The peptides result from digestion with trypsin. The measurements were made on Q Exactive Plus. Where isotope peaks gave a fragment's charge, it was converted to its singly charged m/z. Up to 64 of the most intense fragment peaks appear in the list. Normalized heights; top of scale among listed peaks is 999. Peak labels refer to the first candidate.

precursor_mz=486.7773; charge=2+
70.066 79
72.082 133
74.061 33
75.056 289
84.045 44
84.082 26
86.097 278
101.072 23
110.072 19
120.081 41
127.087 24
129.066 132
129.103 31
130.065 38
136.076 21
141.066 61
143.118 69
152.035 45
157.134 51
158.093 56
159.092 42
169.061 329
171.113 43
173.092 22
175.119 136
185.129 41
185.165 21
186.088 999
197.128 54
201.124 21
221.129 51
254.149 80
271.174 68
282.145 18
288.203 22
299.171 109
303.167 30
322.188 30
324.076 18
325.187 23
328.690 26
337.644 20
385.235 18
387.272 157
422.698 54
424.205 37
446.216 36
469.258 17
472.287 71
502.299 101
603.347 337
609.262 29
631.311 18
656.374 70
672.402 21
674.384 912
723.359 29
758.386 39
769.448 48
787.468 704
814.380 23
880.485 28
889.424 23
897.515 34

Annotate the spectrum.
175.119,y1
288.203,y2
387.272,y3
502.299,y4
603.347,y5
674.384,y6
787.468,y7
186.088,b2
299.171,b3
656.374,y6-18
328.690,y6-18^2
385.235,y7-18^2
897.515,y8-18
169.061,b2-17
282.145,b3-17
158.093,a2
271.174,a3
157.134,internal IA-28
173.092,internal AT
185.129,internal IA
72.082,immonium V
74.061,immonium T
84.045,immonium Q-17
86.097,immonium L/I
101.072,immonium Q

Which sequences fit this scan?
GQIATDVIR
Probability correct: 99%

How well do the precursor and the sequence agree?
The deviation from the calculated m/z of 486.7773 is +0.1 ppm.